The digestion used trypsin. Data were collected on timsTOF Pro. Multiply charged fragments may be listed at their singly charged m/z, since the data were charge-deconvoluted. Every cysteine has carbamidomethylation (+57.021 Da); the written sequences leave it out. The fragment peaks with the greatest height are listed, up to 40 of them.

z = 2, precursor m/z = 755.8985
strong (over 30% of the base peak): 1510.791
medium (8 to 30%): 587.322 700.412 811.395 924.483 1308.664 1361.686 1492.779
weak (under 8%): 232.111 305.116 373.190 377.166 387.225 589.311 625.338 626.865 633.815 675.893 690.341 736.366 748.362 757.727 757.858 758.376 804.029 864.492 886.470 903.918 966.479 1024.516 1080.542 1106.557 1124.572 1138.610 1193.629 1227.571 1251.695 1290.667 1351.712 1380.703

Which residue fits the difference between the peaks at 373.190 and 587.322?
The separation is 214.132, consistent with lysine (K) with hydroxyisobutyrylation at residue mass 214.132.

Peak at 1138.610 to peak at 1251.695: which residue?
Spacing 113.085 -> leucine or isoleucine (L/I), residue mass 113.084.

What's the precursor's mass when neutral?
That works out to 1509.782 Da: (m/z − 1.00728) × 2.

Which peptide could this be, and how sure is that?
CVLK[hydroxyisobutyryl]IGEHTPSAL, 0.90

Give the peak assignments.
232.111 is a2 | 373.190 is b3 | 387.225 is y4 | 587.322 is b4 | 625.338 is y6 | 675.893 is y12(2+) | 700.412 is b5 | 736.366 is y7-18 | 811.395 is y8 | 886.470 is b7 | 924.483 is y9 | 1106.557 is b9-18 | 1124.572 is b9 | 1138.610 is y10 | 1251.695 is y11 | 1290.667 is b11-18 | 1308.664 is b11 | 1361.686 is b12-18 | 1510.791 is parent